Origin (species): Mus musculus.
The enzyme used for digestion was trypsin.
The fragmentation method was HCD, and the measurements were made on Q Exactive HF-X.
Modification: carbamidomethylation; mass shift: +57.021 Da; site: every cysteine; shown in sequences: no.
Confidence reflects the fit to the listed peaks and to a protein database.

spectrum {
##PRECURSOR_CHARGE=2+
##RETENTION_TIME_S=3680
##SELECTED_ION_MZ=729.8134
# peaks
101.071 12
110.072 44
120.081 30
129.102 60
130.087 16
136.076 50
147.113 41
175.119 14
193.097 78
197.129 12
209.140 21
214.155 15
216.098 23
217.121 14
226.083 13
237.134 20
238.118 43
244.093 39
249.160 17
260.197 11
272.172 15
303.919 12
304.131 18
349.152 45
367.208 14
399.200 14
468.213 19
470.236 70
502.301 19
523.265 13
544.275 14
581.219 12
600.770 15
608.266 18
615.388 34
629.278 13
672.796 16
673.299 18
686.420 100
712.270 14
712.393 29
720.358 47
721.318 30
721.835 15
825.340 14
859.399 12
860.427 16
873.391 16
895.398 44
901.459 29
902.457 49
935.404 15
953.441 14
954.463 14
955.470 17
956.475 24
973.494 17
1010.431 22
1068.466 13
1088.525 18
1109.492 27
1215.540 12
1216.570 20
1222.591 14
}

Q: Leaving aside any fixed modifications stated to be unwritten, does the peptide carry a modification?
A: No, there is none to report.

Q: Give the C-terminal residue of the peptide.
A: Lysine (K)

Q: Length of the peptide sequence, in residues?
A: Its length is 11 residues.

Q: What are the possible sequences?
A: NEFDKLMCNCK
Match confidence: 0.99

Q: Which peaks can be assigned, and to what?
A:
120.081: Imm-F
129.102: y1-H2O
130.087: y1-NH3
147.113: y1
216.098: a2
226.083: b2-H2O
244.093: b2
581.219: y4
608.266: y9++
672.796: y10++
673.299: y10++ isotope
712.270: y5
825.340: y6
953.441: y7
1068.466: y8
1215.540: y9

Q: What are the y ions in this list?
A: y1, y4, y5, y6, y7, y8, y9 and y10.

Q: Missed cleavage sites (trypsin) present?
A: 1 (after K5).

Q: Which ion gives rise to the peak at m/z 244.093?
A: The peak at m/z 244.093 is b2: the first 2 residues (NE), charge 1+.